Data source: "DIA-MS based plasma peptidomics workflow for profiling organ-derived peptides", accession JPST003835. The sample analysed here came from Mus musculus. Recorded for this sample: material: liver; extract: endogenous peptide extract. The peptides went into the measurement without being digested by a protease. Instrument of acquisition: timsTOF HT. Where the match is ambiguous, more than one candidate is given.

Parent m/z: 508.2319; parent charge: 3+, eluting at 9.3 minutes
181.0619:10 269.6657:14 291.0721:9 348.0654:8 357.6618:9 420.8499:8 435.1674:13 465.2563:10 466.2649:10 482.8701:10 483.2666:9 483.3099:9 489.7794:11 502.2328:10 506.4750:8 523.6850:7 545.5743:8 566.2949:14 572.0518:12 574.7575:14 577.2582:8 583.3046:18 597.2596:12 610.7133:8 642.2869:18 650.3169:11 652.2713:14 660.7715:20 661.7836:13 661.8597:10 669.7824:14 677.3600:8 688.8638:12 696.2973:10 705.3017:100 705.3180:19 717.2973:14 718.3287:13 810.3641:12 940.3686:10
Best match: ISEHVEDAGVHSGDA
Probability correct: 0.90
Modifications: none | Theoretical neutral mass: 1521.6696 Da | Error: +2.8 ppm | Matched intensity: 34% | Backbone bonds with an ion: 6 of 14 | Neutral mass: 1521.674 Da | Order taken from the database: H4-V5, E6-D7, G9-A15
Fragment matches:
p-H2O³⁺ 502.2328
b5 566.2949
y12²⁺ 597.2596
y7 642.2869
y13²⁺ 661.7836
y14-H2O²⁺ 696.2973
y14²⁺ 705.3017
b7 810.3641